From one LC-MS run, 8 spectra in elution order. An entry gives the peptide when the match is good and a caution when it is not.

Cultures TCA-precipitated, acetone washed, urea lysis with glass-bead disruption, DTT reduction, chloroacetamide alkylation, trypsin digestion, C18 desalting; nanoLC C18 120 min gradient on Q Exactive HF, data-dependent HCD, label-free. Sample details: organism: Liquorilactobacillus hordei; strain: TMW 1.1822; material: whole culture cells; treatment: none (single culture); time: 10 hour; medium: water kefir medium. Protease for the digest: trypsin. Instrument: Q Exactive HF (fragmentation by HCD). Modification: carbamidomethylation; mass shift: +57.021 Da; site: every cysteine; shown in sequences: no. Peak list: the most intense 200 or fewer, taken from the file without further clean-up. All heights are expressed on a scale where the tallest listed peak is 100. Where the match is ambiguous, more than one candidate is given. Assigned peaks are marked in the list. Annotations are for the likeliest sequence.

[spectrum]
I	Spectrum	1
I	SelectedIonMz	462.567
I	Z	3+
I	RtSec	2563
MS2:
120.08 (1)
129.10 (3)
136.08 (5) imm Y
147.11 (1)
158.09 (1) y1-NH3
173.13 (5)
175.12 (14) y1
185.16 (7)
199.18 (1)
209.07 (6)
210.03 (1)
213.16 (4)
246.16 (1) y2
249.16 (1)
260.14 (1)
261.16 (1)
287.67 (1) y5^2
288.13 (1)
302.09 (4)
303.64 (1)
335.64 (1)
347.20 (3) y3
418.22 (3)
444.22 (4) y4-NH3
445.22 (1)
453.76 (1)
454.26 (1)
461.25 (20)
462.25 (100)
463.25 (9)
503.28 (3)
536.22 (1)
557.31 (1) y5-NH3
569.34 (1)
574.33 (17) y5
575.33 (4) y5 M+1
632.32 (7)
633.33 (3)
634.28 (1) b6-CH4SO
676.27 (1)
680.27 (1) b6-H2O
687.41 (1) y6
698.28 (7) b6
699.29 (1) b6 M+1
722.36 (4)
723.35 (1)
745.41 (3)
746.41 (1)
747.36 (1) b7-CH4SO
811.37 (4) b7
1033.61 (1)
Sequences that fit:
- M[Oxidation]KDGSYIINTAR with an M+1 precursor, medium, 80%

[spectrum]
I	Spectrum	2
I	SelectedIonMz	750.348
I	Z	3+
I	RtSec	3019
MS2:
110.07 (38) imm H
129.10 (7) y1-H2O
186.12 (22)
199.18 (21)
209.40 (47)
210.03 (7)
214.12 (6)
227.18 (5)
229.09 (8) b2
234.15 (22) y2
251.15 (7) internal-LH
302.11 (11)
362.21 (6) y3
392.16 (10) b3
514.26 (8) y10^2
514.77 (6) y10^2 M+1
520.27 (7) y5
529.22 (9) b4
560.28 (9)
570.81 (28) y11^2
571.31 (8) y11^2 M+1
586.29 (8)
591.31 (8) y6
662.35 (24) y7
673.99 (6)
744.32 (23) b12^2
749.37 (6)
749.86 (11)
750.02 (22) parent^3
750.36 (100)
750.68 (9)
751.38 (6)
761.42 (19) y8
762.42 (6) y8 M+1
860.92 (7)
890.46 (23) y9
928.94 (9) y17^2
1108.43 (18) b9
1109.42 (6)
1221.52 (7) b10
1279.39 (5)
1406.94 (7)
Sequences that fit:
- NNYHYEATDLHEVAAGTQSK with an M+1 precursor, high, 99%

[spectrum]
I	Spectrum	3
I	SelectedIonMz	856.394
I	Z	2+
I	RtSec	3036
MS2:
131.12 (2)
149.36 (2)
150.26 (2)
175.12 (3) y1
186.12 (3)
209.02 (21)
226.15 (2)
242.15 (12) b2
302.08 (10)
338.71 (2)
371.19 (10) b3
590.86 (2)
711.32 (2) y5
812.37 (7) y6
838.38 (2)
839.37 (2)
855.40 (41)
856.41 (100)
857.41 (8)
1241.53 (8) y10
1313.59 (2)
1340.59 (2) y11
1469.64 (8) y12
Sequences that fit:
- IQEVDDQATYNQMR with an M+1 precursor, fairly high, 90%

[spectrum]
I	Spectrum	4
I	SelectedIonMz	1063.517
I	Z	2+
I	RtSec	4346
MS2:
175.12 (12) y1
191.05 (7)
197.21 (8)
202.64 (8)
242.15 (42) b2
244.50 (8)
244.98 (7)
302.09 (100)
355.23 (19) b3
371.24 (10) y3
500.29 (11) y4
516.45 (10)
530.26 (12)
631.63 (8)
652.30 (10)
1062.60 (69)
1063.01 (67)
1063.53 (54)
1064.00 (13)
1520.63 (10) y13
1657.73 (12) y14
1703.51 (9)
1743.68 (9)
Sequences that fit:
- IQIIHTDSEIDMNDEPVR with an M+1 precursor, fairly high, 90%

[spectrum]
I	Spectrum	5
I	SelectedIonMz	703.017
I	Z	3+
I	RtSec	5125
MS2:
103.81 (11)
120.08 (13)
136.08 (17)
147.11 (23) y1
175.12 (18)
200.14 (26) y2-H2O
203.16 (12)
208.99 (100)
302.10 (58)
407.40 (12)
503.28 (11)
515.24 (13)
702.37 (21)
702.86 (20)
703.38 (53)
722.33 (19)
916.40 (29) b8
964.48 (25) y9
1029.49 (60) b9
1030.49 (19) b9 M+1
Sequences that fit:
- AVREEDSELIAQTM[Oxidation]LEGAK with an M+1 precursor, low, 60%

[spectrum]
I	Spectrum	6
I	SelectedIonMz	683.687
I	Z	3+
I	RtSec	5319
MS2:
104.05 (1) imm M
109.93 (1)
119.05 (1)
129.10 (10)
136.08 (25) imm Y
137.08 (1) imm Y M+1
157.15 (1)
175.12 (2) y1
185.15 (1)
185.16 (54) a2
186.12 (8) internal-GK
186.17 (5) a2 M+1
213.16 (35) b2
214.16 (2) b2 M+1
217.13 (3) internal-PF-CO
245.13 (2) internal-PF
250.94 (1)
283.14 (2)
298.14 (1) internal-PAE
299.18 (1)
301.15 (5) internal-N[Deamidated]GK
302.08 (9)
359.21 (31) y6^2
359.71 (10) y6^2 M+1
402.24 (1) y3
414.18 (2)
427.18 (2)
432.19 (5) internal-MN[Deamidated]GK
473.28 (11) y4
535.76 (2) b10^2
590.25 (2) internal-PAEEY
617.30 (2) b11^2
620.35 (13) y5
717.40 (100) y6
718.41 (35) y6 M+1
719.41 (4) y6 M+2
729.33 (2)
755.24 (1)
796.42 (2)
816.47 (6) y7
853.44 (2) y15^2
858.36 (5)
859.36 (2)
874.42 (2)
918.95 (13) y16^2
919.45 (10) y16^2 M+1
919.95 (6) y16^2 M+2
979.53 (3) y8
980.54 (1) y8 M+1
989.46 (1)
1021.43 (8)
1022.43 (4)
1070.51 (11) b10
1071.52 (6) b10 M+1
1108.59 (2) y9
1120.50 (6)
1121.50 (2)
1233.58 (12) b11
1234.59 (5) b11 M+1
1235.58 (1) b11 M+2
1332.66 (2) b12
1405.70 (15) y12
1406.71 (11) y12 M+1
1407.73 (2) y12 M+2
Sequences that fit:
- IVMN[Deamidated]GKPAEEYVPFANLR, fairly high, 90%

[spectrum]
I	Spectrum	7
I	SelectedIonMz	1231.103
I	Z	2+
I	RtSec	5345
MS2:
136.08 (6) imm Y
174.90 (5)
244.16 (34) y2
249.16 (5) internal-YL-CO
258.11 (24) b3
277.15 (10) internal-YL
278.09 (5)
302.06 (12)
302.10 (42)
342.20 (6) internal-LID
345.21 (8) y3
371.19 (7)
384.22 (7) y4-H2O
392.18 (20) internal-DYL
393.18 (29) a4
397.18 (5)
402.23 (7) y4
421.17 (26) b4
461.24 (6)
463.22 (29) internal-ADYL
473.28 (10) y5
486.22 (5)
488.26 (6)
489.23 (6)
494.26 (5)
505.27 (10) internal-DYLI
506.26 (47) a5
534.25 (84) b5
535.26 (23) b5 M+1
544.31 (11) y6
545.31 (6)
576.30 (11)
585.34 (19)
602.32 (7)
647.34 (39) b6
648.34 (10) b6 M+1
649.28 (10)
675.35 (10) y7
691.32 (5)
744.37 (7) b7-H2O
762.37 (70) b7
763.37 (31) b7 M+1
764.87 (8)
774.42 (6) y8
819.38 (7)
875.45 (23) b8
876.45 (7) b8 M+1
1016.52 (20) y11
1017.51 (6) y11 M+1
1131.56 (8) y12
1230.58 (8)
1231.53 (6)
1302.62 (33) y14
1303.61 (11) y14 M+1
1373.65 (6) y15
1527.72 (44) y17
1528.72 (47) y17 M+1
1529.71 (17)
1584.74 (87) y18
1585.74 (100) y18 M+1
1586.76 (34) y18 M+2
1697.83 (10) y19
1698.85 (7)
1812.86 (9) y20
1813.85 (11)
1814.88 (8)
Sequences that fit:
- AADYLIDIGPGAGNDGGQVMAAGTPK with an M+2 precursor, high, 99%

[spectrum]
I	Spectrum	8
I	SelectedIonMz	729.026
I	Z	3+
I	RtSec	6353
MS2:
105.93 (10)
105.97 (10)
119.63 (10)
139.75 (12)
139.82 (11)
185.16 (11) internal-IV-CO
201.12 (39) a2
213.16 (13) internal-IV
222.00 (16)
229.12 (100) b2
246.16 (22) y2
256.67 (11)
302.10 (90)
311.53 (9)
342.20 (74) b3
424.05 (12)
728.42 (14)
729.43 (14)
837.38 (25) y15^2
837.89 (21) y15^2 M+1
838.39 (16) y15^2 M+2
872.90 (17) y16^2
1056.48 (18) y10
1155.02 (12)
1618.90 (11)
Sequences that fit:
- VEIVAPEDYLGDVMGHVN[Deamidated]AR, fairly high, 85%